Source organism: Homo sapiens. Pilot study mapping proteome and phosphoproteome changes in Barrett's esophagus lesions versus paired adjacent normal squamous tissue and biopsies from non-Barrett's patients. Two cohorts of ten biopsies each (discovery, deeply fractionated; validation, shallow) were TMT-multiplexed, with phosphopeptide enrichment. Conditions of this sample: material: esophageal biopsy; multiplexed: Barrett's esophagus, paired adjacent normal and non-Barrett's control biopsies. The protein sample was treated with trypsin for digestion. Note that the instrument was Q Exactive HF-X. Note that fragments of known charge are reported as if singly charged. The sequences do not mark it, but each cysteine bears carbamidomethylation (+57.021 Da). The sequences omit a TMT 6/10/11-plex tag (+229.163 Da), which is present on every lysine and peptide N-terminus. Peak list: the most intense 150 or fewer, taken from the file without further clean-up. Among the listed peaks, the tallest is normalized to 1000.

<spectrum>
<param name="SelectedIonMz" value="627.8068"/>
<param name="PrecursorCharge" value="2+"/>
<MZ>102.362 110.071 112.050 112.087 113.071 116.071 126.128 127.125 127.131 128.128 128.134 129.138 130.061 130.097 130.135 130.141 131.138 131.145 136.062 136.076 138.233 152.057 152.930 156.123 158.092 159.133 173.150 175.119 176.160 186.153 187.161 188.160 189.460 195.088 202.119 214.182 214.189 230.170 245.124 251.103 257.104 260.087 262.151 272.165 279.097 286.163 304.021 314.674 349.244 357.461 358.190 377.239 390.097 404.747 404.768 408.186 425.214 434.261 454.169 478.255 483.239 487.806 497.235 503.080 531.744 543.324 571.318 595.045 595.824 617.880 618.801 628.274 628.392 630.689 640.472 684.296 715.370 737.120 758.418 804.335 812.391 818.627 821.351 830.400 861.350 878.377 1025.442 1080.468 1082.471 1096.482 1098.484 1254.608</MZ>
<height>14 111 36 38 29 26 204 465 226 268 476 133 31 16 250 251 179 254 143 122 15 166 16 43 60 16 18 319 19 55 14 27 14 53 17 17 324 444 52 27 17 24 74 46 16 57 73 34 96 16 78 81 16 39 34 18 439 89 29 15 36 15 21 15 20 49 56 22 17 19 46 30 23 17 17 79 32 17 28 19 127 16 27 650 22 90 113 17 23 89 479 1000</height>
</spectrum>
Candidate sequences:
#1 FGHGSDYSR, probability 99%
Modified residues: only the fixed ones
Theoretical neutral mass: 1253.5992 Da
Precursor error: -0.1 ppm
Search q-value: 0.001
From protein: SAFB-like transcription modulator (SLTM, Q9NWH9)
Organism: Homo sapiens
Observed mass: 1253.599 Da
Order not shown by the fragments: none
Peak annotations: 110.071 imm. H, 112.087 imm. R-17, 126.128 reporter, 127.125 reporter, 127.131 reporter, 128.128 reporter, 128.134 reporter, 129.138 reporter, 130.135 reporter, 130.141 reporter, 131.138 reporter, 131.145 reporter, 136.076 imm. Y, 158.092 y1-17, 175.119 y1, 195.088 int(GH), 230.170 cleaved tag, 245.124 y2-17, 251.103 int(YS), 260.087 int(GSD), 262.151 y2, 279.097 int(DY), 314.674 b4^2, 349.244 a1, 358.190 b5^2, 377.239 b1, 408.186 y3-17, 425.214 y3, 434.261 b2, 497.235 b7^2, 531.744 b8-18^2, 543.324 a3, 571.318 b3, 618.801 p-18^2, 684.296 y6, 715.370 b5, 804.335 y7-17, 812.391 b6-18, 821.351 y7, 830.400 b6, 861.350 y8-17, 878.377 y8, 1254.608 p